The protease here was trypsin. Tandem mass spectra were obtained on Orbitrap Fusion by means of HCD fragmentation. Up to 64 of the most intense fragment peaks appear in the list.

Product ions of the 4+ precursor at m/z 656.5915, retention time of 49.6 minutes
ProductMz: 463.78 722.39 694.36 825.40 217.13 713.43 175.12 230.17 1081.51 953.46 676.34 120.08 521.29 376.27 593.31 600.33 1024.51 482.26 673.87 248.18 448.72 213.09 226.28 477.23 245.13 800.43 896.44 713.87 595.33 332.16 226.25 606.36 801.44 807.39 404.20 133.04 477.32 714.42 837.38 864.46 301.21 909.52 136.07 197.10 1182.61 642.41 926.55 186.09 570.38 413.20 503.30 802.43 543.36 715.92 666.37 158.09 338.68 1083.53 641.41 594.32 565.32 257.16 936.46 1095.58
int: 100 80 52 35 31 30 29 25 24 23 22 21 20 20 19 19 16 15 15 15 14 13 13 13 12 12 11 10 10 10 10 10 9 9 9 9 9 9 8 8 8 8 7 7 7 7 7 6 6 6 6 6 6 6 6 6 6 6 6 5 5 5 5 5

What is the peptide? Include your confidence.
(tmt)-AYETMAGAGVPFSAN(deam)GRPLASGIR
ID confidence: high, 99%

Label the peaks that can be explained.
y1 (175.12); y5 (503.30); y7 (713.43); y9 (926.55); y9++ (463.78); y10++ (521.29); y12++ (600.33); y13++ (673.87); y14++ (722.39); y16++ (800.43); y18++ (864.46); b1 (301.21); b3 (593.31); b4 (694.36); b5 (825.40); b6 (896.44); b7 (953.46); b9 (1081.51); y1-NH3 (158.09); y9-NH3 (909.52); y11-NH3 (1095.58); y12-NH3 (1182.61); y14-NH3++ (713.87); b4-H2O (676.34); b5-H2O (807.39); a3 (565.32); a4 (666.37); GAG internal (186.09); PF-CO internal (217.13); PF internal (245.13); PFS internal (332.16); imm. F (120.08); imm. Y (136.07); intact tag (230.17)

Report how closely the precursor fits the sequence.
Referenced to the computed m/z of 656.5930, the error is -2.2 ppm.

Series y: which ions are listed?
y1, y5, y7, y9, y10, y12, y13, y14, y16 and y18.

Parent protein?
Metastasis-associated protein MTA2 (MTA2, O94776), residues 561 to 584.